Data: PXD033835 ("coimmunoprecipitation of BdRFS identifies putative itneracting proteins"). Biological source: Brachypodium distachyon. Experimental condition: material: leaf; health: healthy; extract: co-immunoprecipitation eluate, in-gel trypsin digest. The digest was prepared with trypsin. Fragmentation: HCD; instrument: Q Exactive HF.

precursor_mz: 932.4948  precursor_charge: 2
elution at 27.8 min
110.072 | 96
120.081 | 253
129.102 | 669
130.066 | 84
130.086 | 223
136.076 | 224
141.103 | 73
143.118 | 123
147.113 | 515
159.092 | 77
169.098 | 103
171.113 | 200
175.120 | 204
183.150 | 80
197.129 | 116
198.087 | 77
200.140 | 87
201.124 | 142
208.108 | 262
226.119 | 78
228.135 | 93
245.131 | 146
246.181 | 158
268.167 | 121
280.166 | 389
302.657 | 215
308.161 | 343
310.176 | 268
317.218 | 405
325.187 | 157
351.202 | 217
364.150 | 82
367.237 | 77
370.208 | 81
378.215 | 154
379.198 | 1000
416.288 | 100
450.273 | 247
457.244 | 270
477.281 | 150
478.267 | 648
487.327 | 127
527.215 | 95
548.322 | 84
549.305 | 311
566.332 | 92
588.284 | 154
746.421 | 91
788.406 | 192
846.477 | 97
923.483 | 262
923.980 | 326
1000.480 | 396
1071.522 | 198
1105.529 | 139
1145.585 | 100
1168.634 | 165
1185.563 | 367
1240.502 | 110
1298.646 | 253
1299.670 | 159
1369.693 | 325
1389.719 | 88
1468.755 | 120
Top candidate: QPVAVAINAPDSLMFYK
Confidence in the match: near certain, 99%
Mods: none | Elemental formula: C86H134N20O24S | Monoisotopic mass: 1862.9601 Da | Precursor mass error: +8.0 ppm | Cleavages seen: 13 of 16 | From protein: Cysteine proteinase (LOC100824662, I1GSS7) | Species: Brachypodium distachyon | Neutral mass: 1862.975 Da
Marked peaks: 120.08: imm F, 129.10: y1-H2O+, 130.09: y1-NH3+, 136.08: imm Y, 141.10: internal AP-CO, 143.12: internal VA-CO, 147.11: y1+, 169.10: internal AP, 171.11: internal VA, 197.13: internal PV, 200.14: internal IN-CO, 201.12: internal SL, 208.11: b2-H2O+, 226.12: b2+, 228.14: internal IN, 245.13: internal LM, 268.17: internal PVA, 308.16: b3-NH3+, 310.18: y2+, 325.19: b3+, 367.24: internal PVAV, 370.21: internal AINA, 378.22: b4-H2O+, 379.20: b4-NH3+, 457.24: y3+, 477.28: b5-H2O+, 478.27: b5-NH3+, 548.32: b6-H2O+, 549.31: b6-NH3+, 566.33: b6+, 588.28: y4+, 788.41: y6+, 846.48: b9-H2O+, 923.48: precursor-H2O++, 923.98: precursor-NH3++, 1000.48: y8+, 1071.52: y9+, 1145.59: b12-H2O+, 1185.56: y10+, 1298.65: y11+, 1369.69: y12+, 1389.72: b14-H2O+, 1468.76: y13+